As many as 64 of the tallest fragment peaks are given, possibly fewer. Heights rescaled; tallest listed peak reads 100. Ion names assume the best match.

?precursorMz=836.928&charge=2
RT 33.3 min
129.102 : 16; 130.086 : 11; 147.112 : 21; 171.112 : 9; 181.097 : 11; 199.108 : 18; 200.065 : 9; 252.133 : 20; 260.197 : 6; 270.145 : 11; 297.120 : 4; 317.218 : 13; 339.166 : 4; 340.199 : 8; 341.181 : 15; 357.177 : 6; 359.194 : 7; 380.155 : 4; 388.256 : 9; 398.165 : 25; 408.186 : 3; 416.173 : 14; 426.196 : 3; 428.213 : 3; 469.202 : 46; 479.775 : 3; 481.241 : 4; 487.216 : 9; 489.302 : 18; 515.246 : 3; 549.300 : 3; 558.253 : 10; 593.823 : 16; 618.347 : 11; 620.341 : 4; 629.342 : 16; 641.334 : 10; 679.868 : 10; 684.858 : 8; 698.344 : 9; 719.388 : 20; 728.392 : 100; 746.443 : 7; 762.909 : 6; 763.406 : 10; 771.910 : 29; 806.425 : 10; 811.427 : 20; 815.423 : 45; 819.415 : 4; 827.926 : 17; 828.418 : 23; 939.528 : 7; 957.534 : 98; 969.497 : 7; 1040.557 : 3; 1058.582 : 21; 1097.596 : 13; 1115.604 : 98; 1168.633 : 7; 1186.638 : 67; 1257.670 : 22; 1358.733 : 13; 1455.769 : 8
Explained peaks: 147.112 is y1 +K; 260.197 is y2 +L; 317.218 is y3 +G; 388.256 is y4 +A; 489.302 is y5 +T; 618.347 is y6 +E; 746.443 is y7 +K; 957.534 is y9 +PN; 1058.582 is y10 +T; 1115.604 is y11 +G; 1186.638 is y12 +A; 593.823 is y12^2; 1257.670 is y13 +A; 629.342 is y13^2; 1358.733 is y14 +T; 679.868 is y14^2; 1455.769 is y15 +P; 728.392 is y15^2; 771.910 is y16^2 +S; 416.173 is b4; 487.216 is b5 +A; 558.253 is b6 +A; 129.102 is y1-H2O; 130.086 is y1-NH3; 939.528 is y9-H2O; 1040.557 is y10-H2O; 1097.596 is y11-H2O; 549.300 is y11-H2O^2; 1168.633 is y12-H2O; 620.341 is y13-H2O^2; 719.388 is y15-H2O^2; 762.909 is y16-H2O^2; 763.406 is y16-NH3^2; 200.065 is b2-H2O; 297.120 is b3-H2O; 398.165 is b4-H2O; 469.202 is b5-H2O; 827.926 is prec-H2O^2; 828.418 is prec-NH3^2; 171.112 is GL internal; 181.097 is PT-H2O internal; 199.108 is PT internal; 252.133 is PTA-H2O internal; 270.145 is PTA internal; 340.199 is PNK internal; 341.181 is PTAA internal; 357.177 is SPTA internal; 359.194 is KET internal
Suggested sequence: [+43.0058]-SSPTAAGTPNKETAGLK
ID confidence: 99%
Modifications: carbamylation on the N-terminus
Monoisotopic mass: 1671.8428 Da
Explained intensity: 87%
Cleavages seen: 15 of 16
Protein match: Caldesmon (CALD1, Q05682)
Location: 723-739
Precursor neutral mass: 1671.841 Da
Residues whose order the peaks leave open: P9-N10

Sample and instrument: Species sampled: Homo sapiens. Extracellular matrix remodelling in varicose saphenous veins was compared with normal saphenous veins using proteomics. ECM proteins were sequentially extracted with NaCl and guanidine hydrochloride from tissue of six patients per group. Experimental condition: material: saphenous vein tissue; clinical group: normal saphenous vein; extract: 4 M guanidine hydrochloride extract. Frag. method: HCD.